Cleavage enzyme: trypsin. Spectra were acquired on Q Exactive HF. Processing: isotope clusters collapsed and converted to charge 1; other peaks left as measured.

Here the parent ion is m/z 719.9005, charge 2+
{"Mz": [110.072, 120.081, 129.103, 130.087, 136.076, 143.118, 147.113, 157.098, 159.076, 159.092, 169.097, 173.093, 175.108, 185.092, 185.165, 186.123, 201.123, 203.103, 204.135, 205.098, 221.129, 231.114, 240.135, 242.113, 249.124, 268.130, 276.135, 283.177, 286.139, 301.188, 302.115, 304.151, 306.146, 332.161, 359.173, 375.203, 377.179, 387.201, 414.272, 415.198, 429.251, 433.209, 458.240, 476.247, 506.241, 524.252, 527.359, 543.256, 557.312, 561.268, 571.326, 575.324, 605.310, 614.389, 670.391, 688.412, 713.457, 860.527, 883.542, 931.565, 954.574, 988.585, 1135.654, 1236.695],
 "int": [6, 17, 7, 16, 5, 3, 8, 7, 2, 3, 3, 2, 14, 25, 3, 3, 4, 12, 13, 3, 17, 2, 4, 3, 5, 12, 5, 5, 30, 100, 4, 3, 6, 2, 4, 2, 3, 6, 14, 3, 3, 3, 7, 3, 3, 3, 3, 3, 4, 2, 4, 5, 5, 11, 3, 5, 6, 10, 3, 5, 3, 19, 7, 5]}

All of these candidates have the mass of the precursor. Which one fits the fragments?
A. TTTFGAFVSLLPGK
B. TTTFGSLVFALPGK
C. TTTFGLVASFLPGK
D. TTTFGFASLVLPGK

A - TTTFGAFVSLLPGK. For the b and y ions, the match counts are 14 for A, 10 for B, 10 for C and 11 for D.

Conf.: 99%
Peak labels:
301.188	y3
286.139	b3-18
185.092	b2-18
988.585	y10
120.081	Imm-F
221.129	int TF-28
130.087	y1-17
175.108	a2
414.272	y4
204.135	y2
203.103	b2
614.389	y6
860.527	y8
147.113	y1
1135.654	y11
129.103	y1-18
713.457	y7
306.146	int TFG
249.124	int TF
931.565	y9
276.135	int FGA
283.177	y3-18
1236.695	y12
201.123	int SL
304.151	b3
433.209	b4-18
186.123	y2-18
205.098	int FG
527.359	y5
375.203	int GAFV
561.268	b6-18
231.114	int TF-18